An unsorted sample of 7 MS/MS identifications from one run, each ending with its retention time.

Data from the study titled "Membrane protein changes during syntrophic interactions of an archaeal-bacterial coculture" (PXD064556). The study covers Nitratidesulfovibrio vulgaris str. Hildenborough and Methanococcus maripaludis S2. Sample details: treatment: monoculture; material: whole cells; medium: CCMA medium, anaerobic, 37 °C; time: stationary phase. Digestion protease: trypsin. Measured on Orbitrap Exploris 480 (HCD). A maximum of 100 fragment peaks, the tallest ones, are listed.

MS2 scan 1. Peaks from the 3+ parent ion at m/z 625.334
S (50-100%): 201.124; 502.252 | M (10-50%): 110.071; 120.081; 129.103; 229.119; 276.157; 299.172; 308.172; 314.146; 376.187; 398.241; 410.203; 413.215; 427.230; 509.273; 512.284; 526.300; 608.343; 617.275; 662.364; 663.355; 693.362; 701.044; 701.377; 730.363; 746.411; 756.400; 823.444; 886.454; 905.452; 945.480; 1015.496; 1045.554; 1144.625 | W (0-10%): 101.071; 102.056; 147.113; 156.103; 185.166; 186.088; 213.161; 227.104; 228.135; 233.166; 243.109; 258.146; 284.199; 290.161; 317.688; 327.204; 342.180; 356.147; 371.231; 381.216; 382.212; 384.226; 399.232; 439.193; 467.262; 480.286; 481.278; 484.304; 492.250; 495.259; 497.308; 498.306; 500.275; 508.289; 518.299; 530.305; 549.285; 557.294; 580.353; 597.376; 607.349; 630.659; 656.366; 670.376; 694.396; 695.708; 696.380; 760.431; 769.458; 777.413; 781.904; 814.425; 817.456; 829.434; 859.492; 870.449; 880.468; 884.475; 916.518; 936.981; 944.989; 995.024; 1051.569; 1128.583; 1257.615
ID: DIFLKELEGVIDPEEK (99%)
Fragment assignments: Imm-E at 102.056 | Imm-F at 120.081 | y1-H2O at 129.103 | y1 at 147.113 | a2 at 201.124 | b2 at 229.119 | y2-H2O at 258.146 | y2 at 276.157 | int. PEE at 356.147 | int. LKE at 371.231 | b3 at 376.187 | y13+++ at 500.275 | y4 at 502.252 | int. FLKE at 518.299 | y5 at 617.275 | y12++ at 693.362 | y6 at 730.363 | b6 at 746.411 | y14-H2O++ at 814.425 | y14++ at 823.444 | y7 at 829.434 | b7 at 859.492 | y8 at 886.454 | y9 at 1015.496 | b9 at 1045.554 | y10 at 1128.583 | b10 at 1144.625 | y11 at 1257.615
Elution time: 46.1 minutes

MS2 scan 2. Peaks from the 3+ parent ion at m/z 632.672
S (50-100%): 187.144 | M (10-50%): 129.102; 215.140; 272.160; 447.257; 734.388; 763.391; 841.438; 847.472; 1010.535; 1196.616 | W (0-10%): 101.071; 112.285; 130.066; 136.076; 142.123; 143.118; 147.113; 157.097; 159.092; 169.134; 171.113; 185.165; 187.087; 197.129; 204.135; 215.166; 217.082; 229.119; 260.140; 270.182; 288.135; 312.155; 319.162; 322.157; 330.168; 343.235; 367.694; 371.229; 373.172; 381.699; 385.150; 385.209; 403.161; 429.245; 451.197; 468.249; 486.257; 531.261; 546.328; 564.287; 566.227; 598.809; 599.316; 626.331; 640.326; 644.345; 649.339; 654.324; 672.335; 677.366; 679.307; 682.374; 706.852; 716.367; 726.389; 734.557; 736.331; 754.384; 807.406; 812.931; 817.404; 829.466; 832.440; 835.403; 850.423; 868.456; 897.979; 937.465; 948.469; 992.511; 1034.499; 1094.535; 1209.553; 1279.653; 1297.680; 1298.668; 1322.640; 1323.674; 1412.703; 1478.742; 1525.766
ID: TLGVIDTWYLGMVKDGK (99%)
Fragment assignments: y1-H2O at 129.102 | Imm-Y at 136.076 | int. LG-CO at 143.118 | y1 at 147.113 | int. GV at 157.097 | Imm-W at 159.092 | int. LG at 171.113 | a2 at 187.144 | b2-H2O at 197.129 | y2 at 204.135 | b2 at 215.140 | int. DT at 217.082 | int. ID at 229.119 | int. TW-CO at 260.140 | int. LGV at 270.182 | b3 at 272.160 | int. TW at 288.135 | int. IDT-H2O at 312.155 | y3 at 319.162 | int. IDT at 330.168 | a4 at 343.235 | y7++ at 367.694 | b4 at 371.229 | int. DTW-H2O at 385.150 | int. GVID at 385.209 | int. DTW at 403.161 | y4-H2O at 429.245 | y4 at 447.257 | int. TWY at 451.197 | y5 at 546.328 | int. DTWY at 566.227 | y10++ at 598.809 | y11-H2O++ at 640.326 | y11++ at 649.339 | y6 at 677.366 | b7-H2O at 682.374 | y12++ at 706.852 | y7 at 734.388 | y13-H2O++ at 754.384 | y13++ at 763.391 | y14++ at 812.931 | y8-H2O at 829.466 | y15-H2O++ at 832.440 | y15++ at 841.438 | y8 at 847.472 | b8-H2O at 868.456 | y16++ at 897.979 | y9 at 1010.535 | y10 at 1196.616 | y11-H2O at 1279.653 | y12 at 1412.703 | y13 at 1525.766
Elution time: 40.0 minutes

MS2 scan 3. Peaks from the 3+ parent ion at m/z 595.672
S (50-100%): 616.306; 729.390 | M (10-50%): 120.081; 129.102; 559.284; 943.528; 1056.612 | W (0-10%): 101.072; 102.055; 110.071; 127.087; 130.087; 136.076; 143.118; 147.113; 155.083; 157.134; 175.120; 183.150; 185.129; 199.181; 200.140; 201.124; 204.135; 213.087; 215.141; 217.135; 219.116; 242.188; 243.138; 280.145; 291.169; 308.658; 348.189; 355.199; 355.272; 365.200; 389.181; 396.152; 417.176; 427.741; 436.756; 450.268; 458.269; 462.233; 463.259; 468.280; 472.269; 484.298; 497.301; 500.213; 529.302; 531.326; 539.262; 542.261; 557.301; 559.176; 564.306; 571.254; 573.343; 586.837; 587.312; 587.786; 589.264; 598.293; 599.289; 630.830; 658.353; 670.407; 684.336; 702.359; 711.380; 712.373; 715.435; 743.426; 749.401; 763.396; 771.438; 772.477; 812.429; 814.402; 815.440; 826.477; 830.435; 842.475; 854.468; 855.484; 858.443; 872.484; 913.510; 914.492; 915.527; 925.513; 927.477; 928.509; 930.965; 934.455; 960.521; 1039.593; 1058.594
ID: LKIPDGFTAILGPNGSGK (99%)
Fragment assignments: Imm-F at 120.081 | int. GP-CO at 127.087 | y1-H2O at 129.102 | y1-NH3 at 130.087 | y1 at 147.113 | int. GP at 155.083 | int. AI-CO at 157.134 | int. AI at 185.129 | y2 at 204.135 | int. PD at 213.087 | b2 at 242.188 | y6++ at 280.145 | y3 at 291.169 | y7++ at 308.658 | y4 at 348.189 | b3 at 355.272 | y8++ at 365.200 | int. PDGF at 417.176 | b8-H2O++ at 427.741 | y5 at 462.233 | b9-H2O++ at 463.259 | b9++ at 472.269 | y6-NH3 at 542.261 | y6 at 559.284 | int. PDGFTA at 589.264 | y7-H2O at 598.293 | y7 at 616.306 | y8-H2O at 711.380 | y8-NH3 at 712.373 | y8 at 729.390 | b7 at 771.438 | y9 at 842.475 | b8 at 872.484 | y10 at 913.510 | a9 at 915.527 | b9-H2O at 925.513 | b9 at 943.528 | b10-NH3 at 1039.593 | b10 at 1056.612
Elution time: 34.5 minutes

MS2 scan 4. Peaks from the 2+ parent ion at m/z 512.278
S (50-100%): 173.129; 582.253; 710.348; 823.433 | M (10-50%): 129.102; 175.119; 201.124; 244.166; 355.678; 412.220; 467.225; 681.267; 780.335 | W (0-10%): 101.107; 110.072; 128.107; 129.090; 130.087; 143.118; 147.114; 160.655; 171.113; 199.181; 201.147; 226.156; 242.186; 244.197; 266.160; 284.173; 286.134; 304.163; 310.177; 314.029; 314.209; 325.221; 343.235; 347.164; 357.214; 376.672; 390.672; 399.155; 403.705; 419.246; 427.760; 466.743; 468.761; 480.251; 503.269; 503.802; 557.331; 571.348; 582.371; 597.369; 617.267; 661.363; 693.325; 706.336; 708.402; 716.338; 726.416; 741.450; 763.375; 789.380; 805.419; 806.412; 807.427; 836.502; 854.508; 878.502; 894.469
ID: SIIKDYER (99%)
Fragment assignments: Imm-K at 101.107 | a2 at 173.129 | y1 at 175.119 | b2 at 201.124 | int. IK at 242.186 | y2 at 304.163 | b3 at 314.209 | y5-NH3++ at 347.164 | y5++ at 355.678 | int. IKD at 357.214 | y6-NH3++ at 403.705 | y6++ at 412.220 | y3 at 467.225 | y7++ at 468.761 | parent-H2O++ at 503.269 | b5 at 557.331 | y4 at 582.253 | y5-NH3 at 693.325 | y5 at 710.348 | y6-H2O at 805.419 | y6-NH3 at 806.412 | y6 at 823.433
Elution time: 14.0 minutes

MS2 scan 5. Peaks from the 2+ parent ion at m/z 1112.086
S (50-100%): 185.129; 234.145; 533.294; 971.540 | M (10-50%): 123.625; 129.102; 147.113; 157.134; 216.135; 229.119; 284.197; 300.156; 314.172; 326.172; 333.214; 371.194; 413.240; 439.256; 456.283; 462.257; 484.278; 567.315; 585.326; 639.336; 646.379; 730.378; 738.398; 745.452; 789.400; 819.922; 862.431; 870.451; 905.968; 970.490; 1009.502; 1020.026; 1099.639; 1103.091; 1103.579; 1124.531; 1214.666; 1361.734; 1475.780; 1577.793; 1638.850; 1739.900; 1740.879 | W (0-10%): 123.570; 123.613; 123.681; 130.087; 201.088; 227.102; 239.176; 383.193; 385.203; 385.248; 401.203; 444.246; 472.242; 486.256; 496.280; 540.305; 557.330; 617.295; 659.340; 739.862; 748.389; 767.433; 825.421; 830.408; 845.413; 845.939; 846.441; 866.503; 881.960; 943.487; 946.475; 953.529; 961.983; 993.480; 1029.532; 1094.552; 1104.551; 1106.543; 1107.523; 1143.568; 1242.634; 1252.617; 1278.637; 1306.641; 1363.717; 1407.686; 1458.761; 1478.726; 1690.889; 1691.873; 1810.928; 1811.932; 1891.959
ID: AIVEATYNFDKPEVIAEVSK (99%)
Fragment assignments: y1-H2O at 129.102 | y1-NH3 at 130.087 | y1 at 147.113 | a2 at 157.134 | b2 at 185.129 | int. EA at 201.088 | y2-H2O at 216.135 | int. PE at 227.102 | int. VE at 229.119 | y2 at 234.145 | b3 at 284.197 | int. VEA at 300.156 | int. IAE at 314.172 | int. PEV at 326.172 | y3 at 333.214 | a4 at 385.248 | int. VEAT at 401.203 | b4 at 413.240 | int. PEVI at 439.256 | y4-H2O at 444.246 | a5 at 456.283 | y4 at 462.257 | b5 at 484.278 | y5 at 533.294 | a6 at 557.330 | b6-H2O at 567.315 | b6 at 585.326 | int. PEVIAE at 639.336 | y6 at 646.379 | b7-H2O at 730.378 | y13++ at 738.398 | b13++ at 739.862 | y7 at 745.452 | b7 at 748.389 | b14++ at 789.400 | y14++ at 819.922 | b8-NH3 at 845.413 | b15++ at 845.939 | b15++ iso1 at 846.441 | b8 at 862.431 | y15++ at 870.451 | y16++ at 905.968 | y9-H2O at 953.529 | y17-NH3++ at 961.983 | y17++ at 970.490 | y9 at 971.540 | b9 at 1009.502 | y18++ at 1020.026 | y10 at 1099.639 | parent-NH3++ at 1103.579 | b10 at 1124.531 | y11 at 1214.666 | b11 at 1252.617 | y12 at 1361.734 | y13-NH3 at 1458.761 | y13 at 1475.780 | b13 at 1478.726 | b14 at 1577.793 | y14 at 1638.850 | b15 at 1690.889 | y15 at 1739.900 | y16 at 1810.928 | y16 iso1 at 1811.932
Elution time: 29.9 minutes

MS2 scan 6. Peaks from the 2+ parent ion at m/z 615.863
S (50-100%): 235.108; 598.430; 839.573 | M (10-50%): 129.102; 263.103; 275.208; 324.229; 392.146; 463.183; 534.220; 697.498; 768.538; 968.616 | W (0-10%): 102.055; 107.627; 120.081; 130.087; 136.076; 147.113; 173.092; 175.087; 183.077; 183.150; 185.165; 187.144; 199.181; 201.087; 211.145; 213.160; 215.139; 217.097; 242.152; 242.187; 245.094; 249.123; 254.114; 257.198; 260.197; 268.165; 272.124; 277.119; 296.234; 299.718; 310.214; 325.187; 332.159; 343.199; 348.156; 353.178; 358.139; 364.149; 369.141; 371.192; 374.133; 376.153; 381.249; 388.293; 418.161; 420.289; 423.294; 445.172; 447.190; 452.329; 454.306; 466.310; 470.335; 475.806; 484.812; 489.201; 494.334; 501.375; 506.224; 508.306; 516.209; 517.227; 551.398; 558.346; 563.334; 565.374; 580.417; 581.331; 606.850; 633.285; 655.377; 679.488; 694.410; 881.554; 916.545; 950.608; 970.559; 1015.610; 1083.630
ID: DFEAAVPLIKK (99%)
Fragment assignments: Imm-E at 102.055 | Imm-F at 120.081 | y1-H2O at 129.102 | y1-NH3 at 130.087 | y1 at 147.113 | int. EA-CO at 173.092 | int. EA-H2O at 183.077 | int. PL-CO at 183.150 | int. EA at 201.087 | int. PL at 211.145 | a2 at 235.108 | int. AAV at 242.152 | int. IK at 242.187 | b2-H2O at 245.094 | int. FE-CO at 249.123 | int. EAA-H2O at 254.114 | y2-H2O at 257.198 | b2 at 263.103 | int. AVP at 268.165 | int. EAA at 272.124 | y2 at 275.208 | int. FE at 277.119 | y5++ at 299.718 | int. VPL at 310.214 | int. PLI at 324.229 | int. FEA at 348.156 | a3 at 364.149 | int. EAAV at 371.192 | b3-H2O at 374.133 | int. AVPL at 381.249 | y3 at 388.293 | b3 at 392.146 | y8++ at 420.289 | b4-H2O at 445.172 | b4 at 463.183 | y9-H2O++ at 475.806 | y9++ at 484.812 | y4 at 501.375 | a5 at 506.224 | b5-H2O at 516.209 | b5 at 534.220 | y10++ at 558.346 | y5 at 598.430 | parent-H2O++ at 606.850 | b6 at 633.285 | y6 at 697.498 | y7 at 768.538 | y8 at 839.573 | y9-H2O at 950.608 | y9 at 968.616
Elution time: 26.7 minutes

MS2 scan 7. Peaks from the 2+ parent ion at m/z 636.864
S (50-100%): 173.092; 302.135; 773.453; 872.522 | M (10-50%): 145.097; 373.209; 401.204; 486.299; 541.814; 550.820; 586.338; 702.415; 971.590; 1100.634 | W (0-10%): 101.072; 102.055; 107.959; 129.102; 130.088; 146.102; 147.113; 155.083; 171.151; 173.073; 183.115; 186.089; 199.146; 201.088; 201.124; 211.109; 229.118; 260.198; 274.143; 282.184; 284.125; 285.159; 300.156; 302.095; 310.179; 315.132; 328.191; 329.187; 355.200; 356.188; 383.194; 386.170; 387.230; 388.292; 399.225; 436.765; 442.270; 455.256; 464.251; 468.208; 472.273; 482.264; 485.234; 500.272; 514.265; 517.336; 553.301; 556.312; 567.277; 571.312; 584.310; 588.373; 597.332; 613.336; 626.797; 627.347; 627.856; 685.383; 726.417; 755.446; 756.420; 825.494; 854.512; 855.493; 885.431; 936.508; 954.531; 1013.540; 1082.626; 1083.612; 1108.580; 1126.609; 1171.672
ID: TAEVVANAEKIK (99%)
Fragment assignments: Imm-E at 102.055 | y1-H2O at 129.102 | y1-NH3 at 130.088 | a2 at 145.097 | a2 iso1 at 146.102 | y1 at 147.113 | b2-H2O at 155.083 | int. VV-CO at 171.151 | b2 at 173.092 | int. AN at 186.089 | int. VV at 199.146 | int. AE at 201.088 | int. EV-CO at 201.124 | int. EV-H2O at 211.109 | int. EV at 229.118 | y2 at 260.198 | a3 at 274.143 | b3-H2O at 284.125 | int. AEV at 300.156 | b3 at 302.135 | int. NAE at 315.132 | a4 at 373.209 | b4-H2O at 383.194 | int. ANAE at 386.170 | y7++ at 387.230 | y3 at 388.292 | int. AEVV at 399.225 | b4 at 401.204 | y8++ at 436.765 | int. AEKI at 442.270 | b5-H2O at 482.264 | y9++ at 486.299 | b5 at 500.272 | y4 at 517.336 | y10-H2O++ at 541.814 | y10++ at 550.820 | b6-H2O at 553.301 | b6 at 571.312 | y11++ at 586.338 | y5 at 588.373 | parent-H2O++ at 627.856 | y6-NH3 at 685.383 | y6 at 702.415 | y7-H2O at 755.446 | y7-NH3 at 756.420 | y7 at 773.453 | y8-H2O at 854.512 | y8-NH3 at 855.493 | y8 at 872.522 | b9 at 885.431 | y9 at 971.590 | y10-H2O at 1082.626 | y10-NH3 at 1083.612 | y10 at 1100.634 | b11 at 1126.609 | y11 at 1171.672
Elution time: 14.3 minutes